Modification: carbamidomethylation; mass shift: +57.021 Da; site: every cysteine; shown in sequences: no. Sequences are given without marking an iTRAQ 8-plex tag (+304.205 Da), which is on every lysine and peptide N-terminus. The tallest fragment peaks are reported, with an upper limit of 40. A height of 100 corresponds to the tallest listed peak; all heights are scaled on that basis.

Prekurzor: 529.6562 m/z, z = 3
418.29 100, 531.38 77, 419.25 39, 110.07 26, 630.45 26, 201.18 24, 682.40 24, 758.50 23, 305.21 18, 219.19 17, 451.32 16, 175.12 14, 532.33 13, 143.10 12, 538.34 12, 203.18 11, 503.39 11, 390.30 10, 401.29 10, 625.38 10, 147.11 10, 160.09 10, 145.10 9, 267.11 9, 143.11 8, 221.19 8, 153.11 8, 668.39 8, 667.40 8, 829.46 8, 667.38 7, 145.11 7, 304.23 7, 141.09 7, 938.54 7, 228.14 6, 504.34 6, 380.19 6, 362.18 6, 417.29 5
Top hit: LIVQFGSSK (high)
Error: -11.7 ppm; Bond coverage: 8 of 8; Observed mass: 1585.947 Da
Assigned peaks: cleaved tag (305.21), a1 (390.30), b1 (418.29), y1 (451.32), a2 (503.39), b2 (531.38), y2 (538.34), y3 (625.38), b3 (630.45), y4 (682.40), b4 (758.50), y5 (829.46)

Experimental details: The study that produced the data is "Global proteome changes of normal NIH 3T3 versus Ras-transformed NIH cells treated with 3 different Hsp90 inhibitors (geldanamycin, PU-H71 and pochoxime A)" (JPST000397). The sample derives from Mus musculus. Experimental condition: material: cultured fibroblast cells; time: 24 h treatment; medium: DMEM with 10% fetal bovine serum; mixed in run: normal NIH-3T3 and Ras-transformed NIH-3T3 cells treated with vehicle (DMSO), geldanamycin, PU-H71 or pochoxime A. enzyme=trypsin. The instrument in this experiment was TripleTOF 5600.